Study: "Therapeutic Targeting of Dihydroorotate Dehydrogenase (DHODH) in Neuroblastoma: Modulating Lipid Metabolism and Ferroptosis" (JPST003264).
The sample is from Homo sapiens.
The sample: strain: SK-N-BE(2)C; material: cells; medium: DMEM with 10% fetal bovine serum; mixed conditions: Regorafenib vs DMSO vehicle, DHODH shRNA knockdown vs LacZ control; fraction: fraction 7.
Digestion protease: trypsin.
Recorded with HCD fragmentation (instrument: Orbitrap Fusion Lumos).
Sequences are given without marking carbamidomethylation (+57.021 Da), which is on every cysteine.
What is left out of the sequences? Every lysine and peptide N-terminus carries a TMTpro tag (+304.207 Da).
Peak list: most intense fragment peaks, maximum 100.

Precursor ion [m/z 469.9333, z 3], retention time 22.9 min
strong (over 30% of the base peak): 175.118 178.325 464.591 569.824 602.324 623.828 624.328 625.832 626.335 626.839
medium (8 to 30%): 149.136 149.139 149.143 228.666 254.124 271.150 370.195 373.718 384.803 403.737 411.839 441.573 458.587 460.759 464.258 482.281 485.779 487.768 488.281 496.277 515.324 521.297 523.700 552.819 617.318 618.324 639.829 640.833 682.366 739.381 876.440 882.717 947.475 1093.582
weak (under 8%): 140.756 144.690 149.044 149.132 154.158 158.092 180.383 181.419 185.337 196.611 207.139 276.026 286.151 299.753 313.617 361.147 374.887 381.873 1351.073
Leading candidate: RAHHNALER
Reliability: high, 99%
Molecular formula: C53[13C]7H99N21[15N]2O16
Calculated monoisotopic mass: 1406.7816 Da
Precursor error: -2.5 ppm
Matched intensity: 34%
Protein: Protein max (MAX, P61244)
Measured neutral mass: 1406.778 Da
Fragment assignments:
- y1-NH3+, 158.092
- y1+, 175.118
- y2-H2O+, 286.151
- y6++, 370.195
- b4++, 403.737
- b5++, 460.759
- parent-NH3+++, 464.258
- parent-NH3+++ isotope, 464.591
- b6-NH3++, 487.768
- y4+, 488.281
- b6++, 496.277
- b2-NH3+, 515.324
- b7++, 552.819
- y5+, 602.324
- y6+, 739.381
- y7+, 876.440
- y8+, 947.475